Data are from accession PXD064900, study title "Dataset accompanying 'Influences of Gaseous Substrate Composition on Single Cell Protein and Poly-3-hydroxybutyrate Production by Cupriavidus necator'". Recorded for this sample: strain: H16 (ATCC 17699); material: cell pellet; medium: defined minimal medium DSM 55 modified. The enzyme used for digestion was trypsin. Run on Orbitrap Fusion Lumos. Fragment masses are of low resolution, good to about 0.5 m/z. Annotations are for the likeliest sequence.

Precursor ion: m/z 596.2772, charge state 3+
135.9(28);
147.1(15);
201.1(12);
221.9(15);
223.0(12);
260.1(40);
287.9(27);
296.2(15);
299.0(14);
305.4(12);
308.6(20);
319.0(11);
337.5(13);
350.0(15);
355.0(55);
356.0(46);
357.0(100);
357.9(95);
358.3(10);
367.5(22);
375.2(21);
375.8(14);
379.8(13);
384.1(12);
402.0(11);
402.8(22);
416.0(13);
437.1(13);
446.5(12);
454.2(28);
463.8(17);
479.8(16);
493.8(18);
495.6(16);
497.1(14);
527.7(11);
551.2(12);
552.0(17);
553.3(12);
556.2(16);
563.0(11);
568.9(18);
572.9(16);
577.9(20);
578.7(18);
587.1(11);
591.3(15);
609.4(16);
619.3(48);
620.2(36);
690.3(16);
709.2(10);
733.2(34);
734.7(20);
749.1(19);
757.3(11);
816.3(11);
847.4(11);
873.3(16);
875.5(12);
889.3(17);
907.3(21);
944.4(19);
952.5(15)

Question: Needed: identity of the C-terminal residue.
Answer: The residue is lysine (K).

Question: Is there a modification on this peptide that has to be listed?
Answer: Reportable modification: yes; oxidation on M10 and oxidation on M13.

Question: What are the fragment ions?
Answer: 135.9 = Y immonium; 147.1 = y1; 260.1 = y2; 355.0 = b6++; 375.2 = y3; 454.2 = b9++; 527.7 = b10++; 619.3 = y5; 733.2 = y6; 907.3 = b9

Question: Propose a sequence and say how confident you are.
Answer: EGMKYVAAGM[+15.9949]NPM[+15.9949]DLK, probability 0.99